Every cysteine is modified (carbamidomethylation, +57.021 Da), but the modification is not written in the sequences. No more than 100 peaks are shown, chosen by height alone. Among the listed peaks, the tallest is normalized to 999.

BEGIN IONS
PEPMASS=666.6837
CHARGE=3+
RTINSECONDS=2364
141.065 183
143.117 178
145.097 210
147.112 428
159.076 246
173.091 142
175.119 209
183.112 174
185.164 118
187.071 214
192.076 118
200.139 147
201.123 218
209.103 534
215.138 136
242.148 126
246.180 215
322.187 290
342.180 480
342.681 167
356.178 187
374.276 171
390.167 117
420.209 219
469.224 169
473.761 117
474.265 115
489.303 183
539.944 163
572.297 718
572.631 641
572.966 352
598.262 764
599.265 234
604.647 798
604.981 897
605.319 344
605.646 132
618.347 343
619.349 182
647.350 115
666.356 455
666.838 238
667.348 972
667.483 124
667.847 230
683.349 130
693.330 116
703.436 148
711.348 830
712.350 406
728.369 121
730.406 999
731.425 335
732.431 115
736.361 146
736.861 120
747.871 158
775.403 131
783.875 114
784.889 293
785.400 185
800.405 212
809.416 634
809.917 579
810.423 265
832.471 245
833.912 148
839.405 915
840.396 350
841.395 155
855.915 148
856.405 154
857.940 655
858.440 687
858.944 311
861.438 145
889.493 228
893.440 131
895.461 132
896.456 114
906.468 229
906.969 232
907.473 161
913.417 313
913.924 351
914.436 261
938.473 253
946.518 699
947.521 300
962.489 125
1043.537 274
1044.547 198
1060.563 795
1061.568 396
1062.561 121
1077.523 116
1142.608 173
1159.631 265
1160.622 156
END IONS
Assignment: AHIM[Oxidation]EIQVNGGTIEDKVK - high, 99%
Elemental formula: C85H144N24O29S; Calculated mass: 1997.0252 Da; Cleavages seen: 16 of 17; Protein match: 60S ribosomal protein L3 (A0A7M7HF12); Species: Nasonia vitripennis
Interpreted peaks: int(GT-H2O) = 141.065, y1 = 147.112, int(GT) = 159.076, b2 = 209.103, int(TI) = 215.138, int(IQ) = 242.148, y2 = 246.180, b3 = 322.187, b6 2+ = 356.178, y3 = 374.276, int(IM[Oxidation]E) = 390.167, b7 2+ = 420.209, b4 = 469.224, y9 2+ = 473.761, y9 2+ isotope = 474.265, y4 = 489.303, b5 = 598.262, b5 isotope = 599.265, y5 = 618.347, y5 isotope = 619.349, b6-CH4SO = 647.350, a6 = 683.349, b6-H2O = 693.330, b6 = 711.348, b6 isotope = 712.350, y6 = 731.425, y6 isotope = 732.431, b7-CH4SO = 775.403, y7 = 832.471, b7 = 839.405, y8 = 889.493, y16 2+ = 895.461, b8 = 938.473, y9 = 946.518, y9 isotope = 947.521, y10-NH3 = 1043.537, y10-NH3 isotope = 1044.547, y10 = 1060.563, y10 isotope = 1061.568, y10 2nd isotope = 1062.561, y11-NH3 = 1142.608, y11 = 1159.631

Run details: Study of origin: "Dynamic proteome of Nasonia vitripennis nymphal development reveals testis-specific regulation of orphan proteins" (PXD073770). This one is from Nasonia vitripennis. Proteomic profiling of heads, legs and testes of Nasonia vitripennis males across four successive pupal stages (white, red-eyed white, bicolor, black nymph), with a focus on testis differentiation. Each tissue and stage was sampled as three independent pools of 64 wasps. The proteins were cleaved with trypsin. These spectra were measured on Q Exactive HF.